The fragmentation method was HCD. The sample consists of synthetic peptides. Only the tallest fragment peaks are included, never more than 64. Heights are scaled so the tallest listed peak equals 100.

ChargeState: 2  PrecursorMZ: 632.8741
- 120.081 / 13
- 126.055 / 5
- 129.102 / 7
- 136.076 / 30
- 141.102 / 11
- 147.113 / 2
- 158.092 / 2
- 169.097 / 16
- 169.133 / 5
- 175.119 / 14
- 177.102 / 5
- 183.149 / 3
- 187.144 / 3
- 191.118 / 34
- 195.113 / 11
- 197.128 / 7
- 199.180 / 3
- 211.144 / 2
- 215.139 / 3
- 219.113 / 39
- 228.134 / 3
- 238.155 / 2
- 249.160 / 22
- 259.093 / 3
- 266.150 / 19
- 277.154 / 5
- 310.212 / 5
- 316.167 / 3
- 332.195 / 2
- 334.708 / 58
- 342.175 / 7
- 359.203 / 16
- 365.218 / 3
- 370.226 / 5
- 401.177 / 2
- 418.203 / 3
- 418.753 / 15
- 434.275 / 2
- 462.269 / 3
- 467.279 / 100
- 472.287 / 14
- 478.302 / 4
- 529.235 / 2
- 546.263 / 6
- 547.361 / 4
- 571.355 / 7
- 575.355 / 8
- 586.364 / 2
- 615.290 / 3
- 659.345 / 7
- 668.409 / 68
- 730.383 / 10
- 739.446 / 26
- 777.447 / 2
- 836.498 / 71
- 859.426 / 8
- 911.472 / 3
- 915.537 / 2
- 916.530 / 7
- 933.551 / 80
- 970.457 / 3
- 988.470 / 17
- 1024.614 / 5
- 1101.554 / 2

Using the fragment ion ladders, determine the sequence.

Precursor m/z 632.8741 at 2+ works out to 1263.734 Da neutral mass.

y ions, from the C-terminus, starting at water plus a proton (19.018):
y1 175.119: +156.101 = R
y3 359.203: +184.084 = a gap (could be P + S, in either order)
y4 472.287: +113.084 = L/I
y5 571.355: +99.068 = V
y6 668.409: +97.054 = P
y7 739.446: +71.037 = A
y8 836.498: +97.052 = P
y9 933.551: +97.053 = P
Gap from the last y ion to MH+: 331.19 = a gap (residues unknown)

Stepping through the b ions from the N-terminus, beginning from a proton (1.007):
b2 219.113: +218.106 = a gap (could be A + F, in either order)
b3 332.195: +113.082 = L/I

Sequence with mass gaps: <218.106>LPPAPVL<184.084>R. Each L may be isoleucine.

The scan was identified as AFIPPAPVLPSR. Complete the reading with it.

- AF: calculated 218.106, observed 218.106
- PS: calculated 184.085, observed 184.084
Calculated mass 1263.734 Da; observed 1263.734 Da.

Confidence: 99%
Peak identities: 120.081 (imm F) | 141.102 (internal PA-CO) | 158.092 (y1-NH3) | 169.097 (internal PA) | 169.133 (internal PV-CO) | 175.119 (y1) | 183.149 (internal IP-CO) | 191.118 (a2) | 195.113 (internal PP) | 197.128 (internal PV) | 211.144 (internal IP) | 219.113 (b2) | 266.150 (internal PPA) | 310.212 (internal PVL) | 332.195 (b3) | 334.708 (y6²⁺) | 342.175 (y3-NH3) | 359.203 (y3) | 365.218 (internal PAPV) | 370.226 (y7²⁺) | 418.753 (y8²⁺) | 462.269 (internal PPAPV) | 467.279 (y9²⁺) | 472.287 (y4) | 478.302 (internal PAPVL) | 571.355 (y5) | 575.355 (internal PPAPVL) | 668.409 (y6) | 739.446 (y7) | 836.498 (y8) | 915.537 (y9-H2O) | 916.530 (y9-NH3) | 933.551 (y9)